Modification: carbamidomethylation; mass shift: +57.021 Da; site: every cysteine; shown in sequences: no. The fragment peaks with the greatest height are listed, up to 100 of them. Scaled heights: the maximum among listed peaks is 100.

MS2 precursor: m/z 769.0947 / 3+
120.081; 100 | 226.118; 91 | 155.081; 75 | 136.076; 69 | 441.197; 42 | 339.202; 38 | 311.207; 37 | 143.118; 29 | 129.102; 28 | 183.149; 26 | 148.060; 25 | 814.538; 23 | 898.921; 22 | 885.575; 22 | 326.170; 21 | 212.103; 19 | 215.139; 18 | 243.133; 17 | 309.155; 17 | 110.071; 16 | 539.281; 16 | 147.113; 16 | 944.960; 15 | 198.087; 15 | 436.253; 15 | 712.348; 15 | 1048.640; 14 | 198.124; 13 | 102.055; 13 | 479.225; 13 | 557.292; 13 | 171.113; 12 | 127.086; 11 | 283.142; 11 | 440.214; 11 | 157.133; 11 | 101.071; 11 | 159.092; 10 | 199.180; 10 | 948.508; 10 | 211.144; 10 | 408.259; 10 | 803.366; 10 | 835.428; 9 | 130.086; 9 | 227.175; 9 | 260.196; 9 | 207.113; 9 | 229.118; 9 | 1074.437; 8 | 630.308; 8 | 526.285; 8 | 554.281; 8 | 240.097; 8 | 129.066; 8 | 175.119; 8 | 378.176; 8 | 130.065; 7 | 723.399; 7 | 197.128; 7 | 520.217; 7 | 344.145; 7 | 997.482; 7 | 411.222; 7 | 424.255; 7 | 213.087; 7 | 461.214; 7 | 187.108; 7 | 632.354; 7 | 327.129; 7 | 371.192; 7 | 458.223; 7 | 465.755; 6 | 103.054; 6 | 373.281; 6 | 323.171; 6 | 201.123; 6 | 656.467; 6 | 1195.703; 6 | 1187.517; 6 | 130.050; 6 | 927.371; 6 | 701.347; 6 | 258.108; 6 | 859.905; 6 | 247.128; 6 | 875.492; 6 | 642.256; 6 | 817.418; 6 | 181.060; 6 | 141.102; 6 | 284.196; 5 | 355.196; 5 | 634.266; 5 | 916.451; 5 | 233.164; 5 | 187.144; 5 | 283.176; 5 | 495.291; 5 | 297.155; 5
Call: IEQSVPIDDIFYAGTGLLLLK
Match probability: 0.99
Other candidates: n/a
Mods: none
Formula: C108H173N23O32
Calculated mass: 2304.2617 Da
Error: +0.2 ppm
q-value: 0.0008
Precursor neutral mass: 2304.262 Da
Residues the ladder does not order: I1-E2, P6-D9, G14-T15, G16-L18
Matched peaks: {"147.113": "y1", "260.196": "y2", "373.281": "y3", "187.144": "y3(2+)", "656.467": "y6", "814.538": "y8", "885.575": "y9", "1048.640": "y10", "1195.703": "y11", "243.133": "b2", "371.192": "b3", "458.223": "b4", "557.292": "b5", "997.482": "b9", "129.102": "y1-H2O", "130.086": "y1-NH3", "440.214": "b4-H2O", "441.197": "b4-NH3", "539.281": "b5-H2O", "215.139": "a2", "284.196": "internal-GLL", "326.170": "internal-PID", "344.145": "internal-IDD", "554.281": "internal-PIDDI", "701.347": "internal-PIDDIF", "101.071": "imm. Q", "102.055": "imm. E", "120.081": "imm. F", "136.076": "imm. Y"}

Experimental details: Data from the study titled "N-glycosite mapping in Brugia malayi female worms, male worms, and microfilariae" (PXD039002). Derived from Brugia malayi. Recorded for this sample: material: microfilariae; time: microfilariae; treatment: PNGase F deglycosylation in 18O water; extract: total tryptic peptides (no enrichment). Proteolytic enzyme: trypsin. The fragmentation method was HCD, and the measurements were made on Q Exactive.